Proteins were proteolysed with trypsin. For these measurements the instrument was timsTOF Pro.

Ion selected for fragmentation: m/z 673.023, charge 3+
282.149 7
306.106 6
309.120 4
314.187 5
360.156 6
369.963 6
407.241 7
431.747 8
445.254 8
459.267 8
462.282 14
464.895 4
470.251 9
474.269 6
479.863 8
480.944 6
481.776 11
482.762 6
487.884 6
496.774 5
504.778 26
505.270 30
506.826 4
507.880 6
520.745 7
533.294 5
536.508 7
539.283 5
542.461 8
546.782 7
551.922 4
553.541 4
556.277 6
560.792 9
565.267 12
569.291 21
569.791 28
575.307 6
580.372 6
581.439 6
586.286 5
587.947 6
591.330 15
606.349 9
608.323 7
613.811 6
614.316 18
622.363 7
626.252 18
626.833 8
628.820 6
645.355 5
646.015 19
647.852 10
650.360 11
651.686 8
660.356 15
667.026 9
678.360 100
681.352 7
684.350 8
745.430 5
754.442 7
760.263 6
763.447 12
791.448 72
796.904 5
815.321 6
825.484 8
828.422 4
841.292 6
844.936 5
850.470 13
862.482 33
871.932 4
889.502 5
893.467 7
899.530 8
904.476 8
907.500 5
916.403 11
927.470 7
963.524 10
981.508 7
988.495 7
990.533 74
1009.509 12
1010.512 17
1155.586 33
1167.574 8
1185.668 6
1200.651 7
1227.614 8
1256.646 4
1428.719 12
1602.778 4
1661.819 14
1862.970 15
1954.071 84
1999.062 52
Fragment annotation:
m/z 591.33: y5+
m/z 678.36: y6+
m/z 791.45: y7+
m/z 862.48: y8+
m/z 431.75: y8++
m/z 1009.51: y9+
m/z 505.27: y9++
m/z 1167.57: y11+
m/z 684.35: y13++
m/z 650.36: b6+
m/z 763.45: b7+
m/z 850.47: b8+
m/z 907.50: b9+
m/z 504.78: b10++
m/z 1155.59: b11+
m/z 613.81: b12++
m/z 660.36: y6-H2O+
m/z 546.78: y10-H2O++
m/z 745.43: b7-H2O+
m/z 889.50: b9-H2O+
m/z 445.25: b9-H2O++
m/z 990.53: b10-H2O+
m/z 569.29: b11-H2O++
m/z 622.36: a6+
m/z 651.69: precursor-CH4SO+++
m/z 667.03: precursor-H2O+++
m/z 407.24: internal-VLH[Carbamidomethyl]
m/z 569.79: b11-H2O++ isotope
Peptide matches: {"VGVLH[Carbamidomethyl]SLSGTM[Oxidation]AISETTLK": "35%", "[Carbamidomethyl]-VGVLHSLSGTM[Oxidation]AISETTLK": "20%"}
Positional isomers that this scan does not fully resolve.